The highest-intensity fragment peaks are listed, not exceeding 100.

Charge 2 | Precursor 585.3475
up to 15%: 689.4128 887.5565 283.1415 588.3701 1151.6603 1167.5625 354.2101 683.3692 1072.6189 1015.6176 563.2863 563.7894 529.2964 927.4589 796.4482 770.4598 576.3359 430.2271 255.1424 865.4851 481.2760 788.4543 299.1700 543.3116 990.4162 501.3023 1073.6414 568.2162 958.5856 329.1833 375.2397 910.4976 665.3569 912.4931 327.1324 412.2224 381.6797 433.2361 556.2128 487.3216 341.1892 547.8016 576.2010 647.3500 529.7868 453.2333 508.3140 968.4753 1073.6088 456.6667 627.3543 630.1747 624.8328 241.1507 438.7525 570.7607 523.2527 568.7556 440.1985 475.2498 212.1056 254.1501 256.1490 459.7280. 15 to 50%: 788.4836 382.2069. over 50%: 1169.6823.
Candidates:
1. PGGAVVTTLNLK (0.99)
Modifications: none; Chemical formula: C52H92N14O16; Precursor mass error: -1.0 ppm; Bond coverage: 10 of 11; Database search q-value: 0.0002; From protein: Peptidoglycan glycosyltransferase (Amuc_0514, B2UNY2)
What each peak is:
212.11	b3
255.14	a4
283.14	b4
329.18	internal TLN
354.21	a5
382.21	b5
430.23	internal TTLN
481.28	b6
487.32	y4
508.31	y10^2+
576.34	precursor-H2O^2+
588.37	y5
665.36	b8-H2O
683.37	b8
689.41	y6
788.48	y7
796.45	b9
887.56	y8
910.50	b10
958.59	y9
1015.62	y10
1072.62	y11
1169.68	precursor

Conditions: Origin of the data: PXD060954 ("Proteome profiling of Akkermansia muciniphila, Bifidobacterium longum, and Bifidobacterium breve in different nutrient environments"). The biological source of the sample is Akkermansia muciniphila ATCC BAA-835. Recorded for this sample: strain: ATCC BAA-835; treatment: monoculture; medium: BHI base medium; material: cell pellet; time: 24 h. Proteolysis: trypsin. MS used: timsTOF Pro.